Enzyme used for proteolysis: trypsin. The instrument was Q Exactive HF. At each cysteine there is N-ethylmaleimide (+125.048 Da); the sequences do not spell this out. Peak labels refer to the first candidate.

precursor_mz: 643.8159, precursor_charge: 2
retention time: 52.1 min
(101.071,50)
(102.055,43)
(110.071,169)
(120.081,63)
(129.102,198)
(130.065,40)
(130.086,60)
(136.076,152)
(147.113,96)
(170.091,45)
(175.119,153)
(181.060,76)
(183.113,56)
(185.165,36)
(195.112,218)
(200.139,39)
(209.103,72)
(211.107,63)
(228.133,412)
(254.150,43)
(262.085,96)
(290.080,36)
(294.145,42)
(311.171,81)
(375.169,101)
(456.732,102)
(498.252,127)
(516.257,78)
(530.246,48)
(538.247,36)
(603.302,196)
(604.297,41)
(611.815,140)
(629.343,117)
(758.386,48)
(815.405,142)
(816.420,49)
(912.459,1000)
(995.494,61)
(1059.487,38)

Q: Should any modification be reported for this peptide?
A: Affirmative: oxidation on M3.

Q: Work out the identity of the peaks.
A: 912.459 [y7], 228.133 [b2], 175.119 [y1], 815.405 [y6], 611.815 [parent-CH4SO^2+], 498.252 [y8-CH4SO^2+], 629.343 [y4], 456.732 [y7^2+], 375.169 [b3], 262.085 [int(NM[+15.9949])], 311.171 [b3-CH4SO], 516.257 [y3], 211.107 [b2-NH3], 995.494 [y8-CH4SO], 758.386 [y5], 530.246 [y8^2+], 102.055 [imm E], 200.139 [a2], 1059.487 [y8]

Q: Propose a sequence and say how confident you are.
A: LNM[+15.9949]PGELCIR
Assignment confidence: almost certain, 99%

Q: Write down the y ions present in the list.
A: y1, y3, y4, y5, y6, y7 and y8.